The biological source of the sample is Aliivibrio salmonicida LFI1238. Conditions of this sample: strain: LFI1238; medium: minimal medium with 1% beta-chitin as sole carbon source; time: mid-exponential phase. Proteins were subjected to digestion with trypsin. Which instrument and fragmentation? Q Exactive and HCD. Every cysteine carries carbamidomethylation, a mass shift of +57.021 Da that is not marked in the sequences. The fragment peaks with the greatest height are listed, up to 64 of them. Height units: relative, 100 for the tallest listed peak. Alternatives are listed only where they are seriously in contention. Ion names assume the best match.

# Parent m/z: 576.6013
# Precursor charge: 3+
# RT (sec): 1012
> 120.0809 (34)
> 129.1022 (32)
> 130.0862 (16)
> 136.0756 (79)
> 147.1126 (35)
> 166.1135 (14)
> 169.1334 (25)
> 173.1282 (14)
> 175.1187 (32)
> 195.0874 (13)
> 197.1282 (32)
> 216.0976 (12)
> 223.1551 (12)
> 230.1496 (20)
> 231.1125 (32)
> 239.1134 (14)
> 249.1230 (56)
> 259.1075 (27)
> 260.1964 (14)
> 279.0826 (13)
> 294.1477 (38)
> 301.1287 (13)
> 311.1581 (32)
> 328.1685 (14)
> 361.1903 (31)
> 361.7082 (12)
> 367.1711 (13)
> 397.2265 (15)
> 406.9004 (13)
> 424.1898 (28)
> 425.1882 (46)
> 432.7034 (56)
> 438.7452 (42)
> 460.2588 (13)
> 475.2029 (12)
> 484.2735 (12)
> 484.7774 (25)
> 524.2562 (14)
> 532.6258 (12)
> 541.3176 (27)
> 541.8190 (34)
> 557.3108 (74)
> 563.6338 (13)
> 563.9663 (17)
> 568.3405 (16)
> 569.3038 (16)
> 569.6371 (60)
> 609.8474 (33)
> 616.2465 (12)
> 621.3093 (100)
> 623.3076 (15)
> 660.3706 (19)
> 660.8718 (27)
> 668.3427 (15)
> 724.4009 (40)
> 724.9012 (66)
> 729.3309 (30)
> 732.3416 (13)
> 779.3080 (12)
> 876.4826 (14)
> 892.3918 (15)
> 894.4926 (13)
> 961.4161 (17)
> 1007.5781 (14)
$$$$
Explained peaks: y(1)-H2O = 129.1022 | y(1)-NH3 = 130.0862 | imm Y = 136.0756 | y(1) = 147.1126 | a(2) = 173.1282 | y(2)-CH4SO = 230.1496 | y(2) = 294.1477 | y(5)(2+) = 311.1581 | int(PVM) = 328.1685 | y(3)-CH4SO = 361.1903 | y(3) = 425.1882 | y(4)-CH4SO = 460.2588 | int(PVMM[Oxidation]) = 475.2029 | y(4) = 524.2562 | y(5)-CH4SO = 557.3108 | y(5) = 621.3093 | b(6) = 729.3309 | y(6)-NH3 = 732.3416 | b(7) = 892.3918 | b(8)-H2O = 961.4161
Potential peptides:
1. ISYHNNYSQPVMM[Oxidation]K, probable, 95%
Molecular formula: C75H114N20O23S2
Precursor error: +0.8 ppm
Matched intensity: 38%
From protein: Exported protein (VSAL_I2545, B6EKP9)
Protein positions: 185-198
Protein's organism: Aliivibrio salmonicida
Measured neutral mass: 1726.782 Da